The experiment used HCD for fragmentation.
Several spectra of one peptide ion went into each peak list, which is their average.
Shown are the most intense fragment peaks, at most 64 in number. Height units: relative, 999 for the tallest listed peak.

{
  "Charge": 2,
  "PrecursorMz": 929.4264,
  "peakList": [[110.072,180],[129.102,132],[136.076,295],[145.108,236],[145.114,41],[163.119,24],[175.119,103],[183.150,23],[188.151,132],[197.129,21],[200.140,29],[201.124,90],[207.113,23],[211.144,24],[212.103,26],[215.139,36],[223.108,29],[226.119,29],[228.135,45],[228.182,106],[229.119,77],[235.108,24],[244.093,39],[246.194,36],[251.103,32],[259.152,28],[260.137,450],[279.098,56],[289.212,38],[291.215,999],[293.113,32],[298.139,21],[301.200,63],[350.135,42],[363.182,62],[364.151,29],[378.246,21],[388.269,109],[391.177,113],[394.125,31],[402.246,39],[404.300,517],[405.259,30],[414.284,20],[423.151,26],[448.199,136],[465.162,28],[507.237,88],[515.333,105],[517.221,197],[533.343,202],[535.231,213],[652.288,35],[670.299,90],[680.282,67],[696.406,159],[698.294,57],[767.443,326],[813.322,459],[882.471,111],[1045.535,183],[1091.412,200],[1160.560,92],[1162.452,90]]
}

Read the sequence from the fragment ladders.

The neutral mass of the precursor (m/z 929.4264, 2+) is 1856.838 Da.

In the y series, reading runs from the C-terminus and begins at water plus a proton (19.018):
y1 291.215: +272.197 = K(+144.10)
y2 404.300: +113.085 = L/I
y3 533.343: +129.043 = E
y4 696.406: +163.063 = Y
y5 767.443: +71.037 = A
y6 882.471: +115.028 = D
y7 1045.535: +163.064 = Y
y8 1160.560: +115.025 = D
From: last y ion; to: whole peptide (MH+); difference: 697.29 = an unresolved gap

Reading from the N-terminal end, the b series starts at a proton (1.007):
b1 260.137: +259.130 = D with the terminal +144.10
b2 391.177: +131.040 = M
b3 448.199: +57.022 = G
b4 535.231: +87.032 = S
b5 698.294: +163.063 = Y
b6 813.322: +115.028 = D
b8 1091.412: +278.090 = possibly D + Y, or F + M, or M + M(+15.99) (order not shown)
b9 1162.452: +71.040 = A

It matches [iTRAQ4plex]-DMGSYDYDAYELK[iTRAQ4plex], which is 1856.838 Da by calculation. The mass differences alone cannot distinguish L from I.

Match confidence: 99%
Labelled peaks: 136.076 (imm Y); 145.108 (whole tag); 207.113 (int(AY-CO)); 223.108 (int(SY-CO)); 235.108 (int(AY)); 251.103 (int(SY)); 260.137 (b1); 279.098 (int(YD)); 291.215 (y1); 293.113 (int(YE)); 350.135 (int(YDA)); 363.182 (a2); 364.151 (int(AYE)); 391.177 (b2); 394.125 (int(DYD)); 404.300 (y2); 423.151 (int(GSYD)); 448.199 (b3); 465.162 (int(DYDA)); 507.237 (a4); 515.333 (y3-H2O); 517.221 (b4-H2O); 533.343 (y3); 535.231 (b4); 670.299 (a5); 680.282 (b5-H2O); 696.406 (y4); 698.294 (b5); 767.443 (y5); 813.322 (b6); 882.471 (y6); 1045.535 (y7); 1091.412 (b8); 1160.560 (y8); 1162.452 (b9)